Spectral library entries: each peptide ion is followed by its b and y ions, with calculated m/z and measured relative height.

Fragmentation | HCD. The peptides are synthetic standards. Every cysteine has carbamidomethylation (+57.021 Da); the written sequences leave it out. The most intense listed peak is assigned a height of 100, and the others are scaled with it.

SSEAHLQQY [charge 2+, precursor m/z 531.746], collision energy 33
(175.07 59%) b2
(182.08 89%) y1
(304.11 6%) b3
(310.14 15%) y2
(375.15 4%) b4
(377.18 17%) b7++
(438.20 2%) y3
(441.21 5%) b8++
(512.21 67%) b5
(551.28 6%) y4
(625.29 78%) b6
(688.34 7%) y5
(753.35 100%) b7
(759.38 7%) y6
(881.41 34%) b8
(888.42 12%) y7
(975.45 4%) y8

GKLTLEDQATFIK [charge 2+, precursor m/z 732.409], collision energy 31
(147.11 25%) y1
(186.12 85%) b2
(260.20 17%) y2
(299.21 40%) b3
(400.26 21%) b4
(407.27 17%) y3
(508.31 19%) y4
(513.34 14%) b5
(529.28 3%) b10++
(532.78 2%) y9++
(579.35 14%) y5
(642.38 8%) b6
(703.90 10%) y12++
(707.41 24%) y6
(757.41 6%) b7
(822.44 35%) y7
(885.47 3%) b8
(951.48 65%) y8
(956.50 6%) b9
(1057.55 10%) b10
(1064.56 58%) y9
(1165.61 100%) y10
(1204.62 13%) b11
(1278.69 54%) y11
(1317.70 5%) b12

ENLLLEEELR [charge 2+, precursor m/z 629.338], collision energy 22
(175.12 6%) y1
(244.09 28%) b2
(288.20 7%) y2
(357.18 44%) b3
(394.71 1%) y6++
(417.25 8%) y3
(451.25 4%) y7++
(470.26 22%) b4
(507.80 5%) y8++
(546.29 26%) y4
(564.82 1%) y9++
(583.34 11%) b5
(675.33 79%) y5
(712.39 3%) b6
(788.41 100%) y6
(901.50 42%) y7
(1014.58 14%) y8

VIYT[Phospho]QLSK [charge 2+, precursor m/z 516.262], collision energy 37
(147.11 87%) y1
(213.16 90%) b2
(234.14 100%) y2
(347.23 76%) y3
(410.19 8%) y6++
(475.29 37%) y4
(819.36 21%) y6
(932.45 12%) y7

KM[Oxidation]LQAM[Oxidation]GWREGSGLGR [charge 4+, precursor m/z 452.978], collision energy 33
(173.12 1%) y3++
(175.12 14%) y1
(195.11 4%) b3++
(232.14 15%) y2
(245.14 4%) y5++
(259.14 5%) b4++
(276.14 3%) b2
(294.66 2%) b5++
(345.22 7%) y3
(389.22 4%) b3
(402.25 10%) y4
(416.23 7%) y8++
(489.28 3%) y5
(509.26 14%) y9++
(517.28 8%) b4
(537.78 100%) y10++
(546.30 6%) y6
(588.32 13%) b5
(611.29 13%) y11++
(632.30 6%) b10++
(646.81 5%) y12++
(675.34 5%) y7

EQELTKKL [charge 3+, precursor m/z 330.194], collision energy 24
(132.10 13%) y1
(194.65 4%) y3++
(245.17 51%) y4++
(258.11 4%) b2
(260.20 25%) y2
(301.72 100%) y5++
(366.24 47%) y6++
(387.15 4%) b3
(388.29 23%) y3
(429.24 21%) b7++
(430.27 11%) y7++
(489.34 45%) y4
(602.42 4%) y5

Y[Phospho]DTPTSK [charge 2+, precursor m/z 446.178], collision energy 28
(147.11 22%) y1
(234.14 54%) y2
(335.19 16%) y3
(359.06 17%) b2
(432.25 100%) y4
(460.11 30%) b3
(533.29 67%) y5
(648.32 20%) y6

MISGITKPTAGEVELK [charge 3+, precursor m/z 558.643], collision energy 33
(147.11 17%) y1
(245.13 40%) b2
(260.20 30%) y2
(332.16 6%) b3
(389.19 3%) b4
(389.24 6%) y3
(472.26 14%) y9++
(488.31 9%) y4
(536.31 11%) y10++
(586.83 9%) y11++
(617.35 1%) y5
(643.37 3%) y12++
(671.88 14%) y13++
(674.37 8%) y6
(715.40 100%) y14++
(745.41 7%) y7
(771.94 14%) y15++
(846.46 6%) y8
(943.51 85%) y9
(1071.60 7%) y10
(1172.65 7%) y11

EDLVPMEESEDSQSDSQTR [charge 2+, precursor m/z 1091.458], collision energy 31
(175.12 6%) y1
(245.08 88%) b2
(276.17 5%) y2
(358.16 100%) b3
(404.23 4%) y3
(457.23 5%) b4
(491.26 44%) y4
(606.28 5%) y5
(693.32 19%) y6
(821.37 6%) y7
(863.35 69%) y15++
(908.41 40%) y8
(912.88 5%) y16++
(1023.43 18%) y9
(1152.48 11%) y10
(1239.51 33%) y11
(1368.55 18%) y12
(1497.59 16%) y13
(1725.69 60%) y15

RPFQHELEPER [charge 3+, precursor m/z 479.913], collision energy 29
(175.12 16%) y1
(201.11 2%) y3++
(254.16 5%) b2
(333.68 45%) b5++
(398.20 100%) b6++
(401.21 61%) y3
(454.74 23%) b7++
(455.22 23%) y7++
(519.26 27%) b8++
(529.29 45%) b4
(530.26 32%) y4
(632.31 5%) b10++
(641.31 7%) y10++
(643.34 64%) y5
(666.35 18%) b5
(772.38 27%) y6
(795.39 5%) b6
(909.44 5%) y7

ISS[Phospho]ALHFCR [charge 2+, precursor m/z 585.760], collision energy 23
(175.12 18%) y1
(201.12 13%) b2
(310.14 14%) y4++
(335.15 22%) y2
(368.12 12%) b3
(402.20 25%) y6++
(439.16 9%) b4
(482.22 66%) y3
(485.70 56%) y7++
(529.22 71%) y8++
(552.24 6%) b5
(619.28 100%) y4
(689.30 26%) b6
(732.36 29%) y5
(803.40 34%) y6
(836.37 10%) b7
(970.40 9%) y7
(996.40 4%) b8
(1057.43 7%) y8

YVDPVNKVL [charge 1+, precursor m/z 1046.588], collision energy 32
(263.14 10%) b2
(359.27 25%) y3
(378.17 46%) b3
(473.31 32%) y4
(475.22 38%) b4
(574.29 36%) b5
(669.43 100%) y6
(688.33 32%) b6
(784.46 17%) y7
(816.43 30%) b7
(915.49 87%) b8